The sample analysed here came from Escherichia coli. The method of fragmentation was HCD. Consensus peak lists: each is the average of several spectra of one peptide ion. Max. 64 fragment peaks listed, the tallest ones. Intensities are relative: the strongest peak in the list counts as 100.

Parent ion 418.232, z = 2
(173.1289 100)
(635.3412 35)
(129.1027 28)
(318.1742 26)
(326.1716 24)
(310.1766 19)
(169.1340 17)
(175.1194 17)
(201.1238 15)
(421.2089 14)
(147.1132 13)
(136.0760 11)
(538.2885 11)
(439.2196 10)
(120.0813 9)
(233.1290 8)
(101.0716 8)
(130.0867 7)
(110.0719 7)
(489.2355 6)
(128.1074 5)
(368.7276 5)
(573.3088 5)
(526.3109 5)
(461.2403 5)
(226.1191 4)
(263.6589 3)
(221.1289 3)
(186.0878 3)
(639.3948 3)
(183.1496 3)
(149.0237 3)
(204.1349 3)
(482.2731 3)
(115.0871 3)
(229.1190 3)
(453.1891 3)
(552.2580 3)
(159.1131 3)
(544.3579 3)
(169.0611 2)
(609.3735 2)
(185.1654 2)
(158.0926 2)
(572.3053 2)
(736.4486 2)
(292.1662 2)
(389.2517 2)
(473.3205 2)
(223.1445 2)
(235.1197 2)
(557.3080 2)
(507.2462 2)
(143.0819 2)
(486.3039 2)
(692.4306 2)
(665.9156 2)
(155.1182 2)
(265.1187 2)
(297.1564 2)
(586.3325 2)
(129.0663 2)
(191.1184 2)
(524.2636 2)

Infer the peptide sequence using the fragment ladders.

The precursor m/z of 418.232 at charge 2+ translates to a neutral mass of 834.449 Da.

y series | from C-terminus | start H2O + H+ (19.018):
y1 147.1132: +128.0954 = K
y2 310.1766: +163.0634 = Y
y3 439.2196: +129.0430 = E
y4 538.2885: +99.0689 = V
y5 635.3412: +97.0527 = P
Interval from the last y ion to the full peptide (MH+): 200.12 = maybe L/I + S, or T + V; order not shown

These steps get as far as [gap 200.12]PVEYK, leaving the gaps open.

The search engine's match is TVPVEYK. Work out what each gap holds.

200.12 = TV (calculated 200.116)
Total: 834.449 Da calculated, 834.449 Da from the precursor.

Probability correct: 99%
Assignments:
129.1027,y1-H2O+
130.0867,y1-NH3+
136.0760,Y immonium
147.1132,y1+
173.1289,a2+
201.1238,b2+
229.1190,int VE
292.1662,y2-H2O+
310.1766,y2+
318.1742,y5++
326.1716,int PVE
421.2089,y3-H2O+
439.2196,y3+
489.2355,int PVEY
538.2885,y4+
635.3412,y5+